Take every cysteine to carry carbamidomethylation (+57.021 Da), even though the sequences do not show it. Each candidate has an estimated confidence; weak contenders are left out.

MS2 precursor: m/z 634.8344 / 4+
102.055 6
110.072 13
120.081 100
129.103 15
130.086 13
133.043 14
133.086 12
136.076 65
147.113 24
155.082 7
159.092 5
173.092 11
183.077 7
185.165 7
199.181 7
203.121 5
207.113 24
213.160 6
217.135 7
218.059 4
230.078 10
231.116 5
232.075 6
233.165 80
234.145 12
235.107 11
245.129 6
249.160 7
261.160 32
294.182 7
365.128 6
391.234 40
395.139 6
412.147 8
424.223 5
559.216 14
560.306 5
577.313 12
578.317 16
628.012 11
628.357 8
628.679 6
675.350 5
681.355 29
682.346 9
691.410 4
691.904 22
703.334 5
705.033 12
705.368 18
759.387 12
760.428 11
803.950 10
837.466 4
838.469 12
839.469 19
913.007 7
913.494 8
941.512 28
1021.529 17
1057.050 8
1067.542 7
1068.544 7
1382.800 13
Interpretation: FLYACGFASHPNEELLRALISK (very strong, 99%)
Mods: only the fixed ones
Formula: C116H178N30O32S
Cleavages seen: 11 of 21
Source protein: Microsomal triglyceride transfer protein large subunit (MTTP, P55157)
Observed mass: 2535.308 Da
Annotated peaks:
102.055 6 imm E
110.072 13 imm H
120.081 100 imm F
129.103 15 y1-H2O
130.086 13 y1-NH3
133.043 14 imm C(cam)
133.086 12 none
136.076 65 imm Y
147.113 24 y1
155.082 7 none
159.092 5 none
173.092 11 none
183.077 7 none
185.165 7 none
199.181 7 none
203.121 5 none
207.113 24 internal YA-CO
213.160 6 none
217.135 7 none
218.059 4 internal CG
230.078 10 none
231.116 5 none
232.075 6 internal AC
233.165 80 a2
234.145 12 y2
235.107 11 internal YA
245.129 6 none
249.160 7 none
261.160 32 b2
294.182 7 none
365.128 6 internal CGF
391.234 40 none
395.139 6 internal YAC
412.147 8 none
424.223 5 b3
559.216 14 none
560.306 5 none
577.313 12 none
578.317 16 none
628.012 11 y17³⁺
628.357 8 none
628.679 6 none
675.350 5 none
681.355 29 y18³⁺
682.346 9 none
691.410 4 none
691.904 22 y12²⁺
703.334 5 none
705.033 12 y19³⁺
705.368 18 y19³⁺ iso1
759.387 12 y20³⁺
760.428 11 y13²⁺
803.950 10 y14²⁺
837.466 4 none
838.469 12 none
839.469 19 y15²⁺
913.007 7 y16²⁺
913.494 8 none
941.512 28 y17²⁺
1021.529 17 y18²⁺
1057.050 8 y19²⁺
1067.542 7 none
1068.544 7 none
1382.800 13 y12

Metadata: Species of origin: Homo sapiens. Sample conditions: method: Q Exactive, LC-MS/MS. Protein cleavage by trypsin. The method of fragmentation was HCD.